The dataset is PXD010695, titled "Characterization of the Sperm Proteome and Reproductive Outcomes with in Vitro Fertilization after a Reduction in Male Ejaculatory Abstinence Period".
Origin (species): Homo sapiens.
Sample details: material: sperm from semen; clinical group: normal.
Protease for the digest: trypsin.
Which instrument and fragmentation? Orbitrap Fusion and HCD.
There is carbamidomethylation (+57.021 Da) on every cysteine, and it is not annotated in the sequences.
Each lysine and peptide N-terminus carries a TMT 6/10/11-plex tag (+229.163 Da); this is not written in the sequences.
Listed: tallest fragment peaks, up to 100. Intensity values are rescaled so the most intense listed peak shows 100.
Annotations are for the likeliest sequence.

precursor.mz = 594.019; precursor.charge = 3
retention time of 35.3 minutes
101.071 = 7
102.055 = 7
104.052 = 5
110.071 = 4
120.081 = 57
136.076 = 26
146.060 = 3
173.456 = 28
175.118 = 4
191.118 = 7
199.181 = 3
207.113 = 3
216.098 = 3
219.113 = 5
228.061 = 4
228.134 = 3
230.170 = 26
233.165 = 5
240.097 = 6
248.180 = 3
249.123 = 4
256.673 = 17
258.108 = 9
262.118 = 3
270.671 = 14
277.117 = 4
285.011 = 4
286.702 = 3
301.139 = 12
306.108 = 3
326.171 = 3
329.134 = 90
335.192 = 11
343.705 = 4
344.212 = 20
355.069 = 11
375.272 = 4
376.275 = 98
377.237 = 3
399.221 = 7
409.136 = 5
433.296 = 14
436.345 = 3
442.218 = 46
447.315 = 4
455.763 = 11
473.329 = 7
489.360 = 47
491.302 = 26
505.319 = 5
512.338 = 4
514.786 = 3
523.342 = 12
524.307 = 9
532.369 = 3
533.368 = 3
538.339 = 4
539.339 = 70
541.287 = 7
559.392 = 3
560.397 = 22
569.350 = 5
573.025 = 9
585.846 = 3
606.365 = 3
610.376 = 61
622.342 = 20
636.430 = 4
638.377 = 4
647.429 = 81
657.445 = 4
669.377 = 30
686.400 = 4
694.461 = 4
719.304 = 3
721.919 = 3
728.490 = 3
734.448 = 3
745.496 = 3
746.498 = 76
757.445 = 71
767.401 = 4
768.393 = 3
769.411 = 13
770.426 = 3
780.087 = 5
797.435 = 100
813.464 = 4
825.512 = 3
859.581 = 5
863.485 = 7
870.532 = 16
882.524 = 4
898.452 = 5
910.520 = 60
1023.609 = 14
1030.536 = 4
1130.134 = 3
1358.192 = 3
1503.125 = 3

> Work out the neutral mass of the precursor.
1779.035 Da, obtained as 3 × (m/z − 1.00728).

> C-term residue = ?
Lysine, K.

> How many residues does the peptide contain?
The peptide is 11 residues long.

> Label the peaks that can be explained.
376.275 (y1) | 539.339 (y2) | 610.376 (y3) | 757.445 (y4) | 870.532 (y5) | 344.212 (b1) | 669.377 (b4) | 797.435 (b5) | 910.520 (b6) | 1023.609 (b7) | 512.338 (a3) | 882.524 (a6) | 191.118 (int FA-CO) | 219.113 (int FA) | 240.097 (int EQ-H2O) | 258.108 (int EQ) | 326.171 (int PVE) | 101.071 (Imm-Q) | 102.055 (Imm-E) | 120.081 (Imm-F) | 136.076 (Imm-Y) | 230.170 (tag ion)

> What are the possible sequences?
NPVEQLLFAYK
Estimated confidence: secure

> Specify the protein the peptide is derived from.
Cilia- and flagella-associated protein 54 (CFAP54, Q96N23), residues 720 to 730.